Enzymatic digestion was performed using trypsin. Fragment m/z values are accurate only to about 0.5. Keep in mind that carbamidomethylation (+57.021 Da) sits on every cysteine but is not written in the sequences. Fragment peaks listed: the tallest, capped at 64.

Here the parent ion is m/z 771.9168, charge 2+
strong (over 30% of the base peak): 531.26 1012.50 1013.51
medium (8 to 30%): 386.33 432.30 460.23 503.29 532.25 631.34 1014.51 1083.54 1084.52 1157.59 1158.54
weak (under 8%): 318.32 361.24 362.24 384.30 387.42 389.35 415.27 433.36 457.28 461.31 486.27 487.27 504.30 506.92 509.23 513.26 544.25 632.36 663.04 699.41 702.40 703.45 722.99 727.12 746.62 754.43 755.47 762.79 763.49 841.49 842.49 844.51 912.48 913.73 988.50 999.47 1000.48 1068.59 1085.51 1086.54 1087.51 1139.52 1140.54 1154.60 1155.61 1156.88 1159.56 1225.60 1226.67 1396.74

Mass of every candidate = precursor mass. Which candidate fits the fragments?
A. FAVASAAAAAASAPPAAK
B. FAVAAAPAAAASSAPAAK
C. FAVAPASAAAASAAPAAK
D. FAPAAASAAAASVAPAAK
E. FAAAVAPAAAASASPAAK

B; FAVAAAPAAAASSAPAAK. The b and y ion matches total 8 for A, 24 for B, 11 for C, 10 for D and 19 for E.

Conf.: high
Identified fragments:
386.33,y4
457.28,y5
544.25,y6
631.34,y7
702.40,y8
844.51,y10
1012.50,y12
506.92,y12++
1083.54,y13
1154.60,y14
1225.60,y15
663.04,y16++
318.32,b3
389.35,b4
460.23,b5
531.26,b6
699.41,b8
841.49,b10
912.48,b11
999.47,b12
1086.54,b13
1157.59,b14
1396.74,b17
513.26,b6-H2O
1068.59,b13-H2O
1139.52,b14-H2O
361.24,a4
432.30,a5
503.29,a6
387.42,y4 13C
461.31,b5 13C
532.25,b6 13C
632.36,y7 13C
703.45,y8 13C
842.49,b10 13C
1013.51,y12 13C
1084.52,y13 13C
1087.51,b13 13C
1140.54,b14-H2O 13C
1155.61,y14 13C
1158.54,b14 13C